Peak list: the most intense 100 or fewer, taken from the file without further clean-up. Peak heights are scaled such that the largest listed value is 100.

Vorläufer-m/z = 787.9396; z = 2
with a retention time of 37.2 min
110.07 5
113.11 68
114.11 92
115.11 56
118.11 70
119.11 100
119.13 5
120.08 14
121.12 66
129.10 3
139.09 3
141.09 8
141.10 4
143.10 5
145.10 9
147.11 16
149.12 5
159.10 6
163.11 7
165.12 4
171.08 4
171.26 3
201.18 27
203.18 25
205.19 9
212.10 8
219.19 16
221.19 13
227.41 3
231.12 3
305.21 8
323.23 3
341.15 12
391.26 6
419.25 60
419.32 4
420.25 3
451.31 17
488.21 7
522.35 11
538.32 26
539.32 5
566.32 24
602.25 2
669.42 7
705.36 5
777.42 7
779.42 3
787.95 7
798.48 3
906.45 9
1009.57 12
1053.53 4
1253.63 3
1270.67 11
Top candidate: [iTRAQ8plex]-NFPNEFAK[iTRAQ8plex]
Confidence: 99%
Molecular formula: C59[13C]14H111N17[15N]2O19 | Monoisotopic mass: 1573.8714 Da | Error: -4.3 ppm | Matched intensity: 74% | Cleavages seen: 6 of 7 | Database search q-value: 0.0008 | Taxon: Capra hircus | Precursor neutral mass: 1573.865 Da
Ions assigned: 451.31 = y1 +K[iTRAQ8plex]; 522.35 = y2 +A; 669.42 = y3 +F; 798.48 = y4 +E; 1009.57 = y6 +PN; 419.25 = b1 +[iTRAQ8plex]-N; 566.32 = b2 +F; 777.42 = b4 +PN; 906.45 = b5 +E; 1053.53 = b6 +F; 391.26 = a1; 538.32 = a2; 779.42 = prec-NH3(2+); 212.10 = PN internal; 341.15 = PNE internal; 488.21 = FPNE internal; 305.21 = cleaved tag; 113.11 = tag reporter; 114.11 = tag reporter; 115.11 = tag reporter; 118.11 = tag reporter; 119.11 = tag reporter; 121.12 = tag reporter; 539.32 = a2 iso1

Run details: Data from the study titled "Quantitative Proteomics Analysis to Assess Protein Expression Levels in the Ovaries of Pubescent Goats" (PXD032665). The sample analysed here came from Capra hircus. Recorded for this sample: strain: Anhui white goat; material: ovary; itraq mix: prepubertal and pubertal ovaries. Protease used: trypsin. The peptides were measured on Q Exactive HF.